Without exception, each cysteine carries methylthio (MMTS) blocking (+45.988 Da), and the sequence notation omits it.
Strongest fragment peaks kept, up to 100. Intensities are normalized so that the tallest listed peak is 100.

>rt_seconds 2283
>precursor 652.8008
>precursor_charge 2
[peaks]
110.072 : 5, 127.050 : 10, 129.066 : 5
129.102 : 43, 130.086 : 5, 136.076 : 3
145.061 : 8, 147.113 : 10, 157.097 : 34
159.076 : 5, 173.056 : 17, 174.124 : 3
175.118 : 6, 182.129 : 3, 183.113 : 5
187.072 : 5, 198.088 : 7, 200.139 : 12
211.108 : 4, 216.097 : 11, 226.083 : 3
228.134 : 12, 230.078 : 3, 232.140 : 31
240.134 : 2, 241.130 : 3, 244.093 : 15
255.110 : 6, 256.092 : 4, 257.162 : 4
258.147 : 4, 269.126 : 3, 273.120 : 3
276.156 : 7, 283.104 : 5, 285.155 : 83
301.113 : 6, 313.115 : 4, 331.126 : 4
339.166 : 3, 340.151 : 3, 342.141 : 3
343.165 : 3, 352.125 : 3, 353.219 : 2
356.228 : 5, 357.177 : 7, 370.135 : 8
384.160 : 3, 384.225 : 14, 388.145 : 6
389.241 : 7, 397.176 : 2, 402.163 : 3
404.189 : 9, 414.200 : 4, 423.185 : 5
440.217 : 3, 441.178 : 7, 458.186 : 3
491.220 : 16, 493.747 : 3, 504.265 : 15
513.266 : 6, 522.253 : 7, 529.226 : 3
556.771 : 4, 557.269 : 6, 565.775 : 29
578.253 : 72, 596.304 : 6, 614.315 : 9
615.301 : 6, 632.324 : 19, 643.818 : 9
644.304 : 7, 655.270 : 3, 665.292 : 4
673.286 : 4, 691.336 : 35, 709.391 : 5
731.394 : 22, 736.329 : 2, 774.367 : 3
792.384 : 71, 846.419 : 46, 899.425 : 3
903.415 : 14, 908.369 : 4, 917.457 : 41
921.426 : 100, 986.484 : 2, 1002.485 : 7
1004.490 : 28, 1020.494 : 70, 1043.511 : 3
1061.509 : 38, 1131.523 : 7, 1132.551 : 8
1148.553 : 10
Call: GDAGSADVQDLEK
Reliability: 99%
Alternative assignments: none close
Formula: C52H85N15O24; Calculated monoisotopic mass: 1303.5892 Da; Explained intensity: 35%; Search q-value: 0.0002; Observed mass: 1303.587 Da; Order not shown by the fragments: G1-D2
Matched peaks:
846.419 → y7
129.102 → y1-H2O
917.457 → y8
1061.509 → y10
1004.490 → y9
731.394 → y6
632.324 → y5
173.056 → b2
244.093 → b3
504.265 → y4
216.097 → a3
147.113 → y1
614.315 → y5-H2O
145.061 → a2
1132.551 → y11
370.135 → b5-H2O
389.241 → y3
522.253 → y10-H2O^2
276.156 → y2
357.177 → int QDL
441.178 → b6-H2O
615.301 → y5-NH3
388.145 → b5
301.113 → b4
283.104 → b4-H2O
130.086 → y1-NH3
673.286 → b8
331.126 → int DAGS
258.147 → y2-H2O
414.200 → int ADVQ
655.270 → b8-H2O
1043.511 → y10-H2O
226.083 → b3-H2O
493.747 → y9-H2O^2
458.186 → int DVQD
273.120 → a4
986.484 → y9-H2O
Probably co-isolated: GVQVETISSGDGR (2+, m/z 652.83): b2 157.097, y1 175.118, y2 232.140, b3 285.155, b4 384.225, y4 404.189, y5 491.220, b5 513.266, y6 578.253, y7 691.336, y8 792.384, y9 921.426, y10 1020.494, y11 1148.553

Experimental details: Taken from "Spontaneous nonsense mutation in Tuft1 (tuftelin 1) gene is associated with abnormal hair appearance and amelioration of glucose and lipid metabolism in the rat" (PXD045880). Source species: Rattus norvegicus. The study asks how a spontaneous nonsense mutation in the Tuft1 gene, found in the BXH6 recombinant inbred rat strain, affects glucose and lipid metabolism. Liver proteomes of four wild-type and four Tuft1 mutant BXH6 rats were compared by label-free DDA proteomics. Proteolysis was carried out with trypsin. The spectra come from Orbitrap Exploris 480, and fragmentation was by HCD.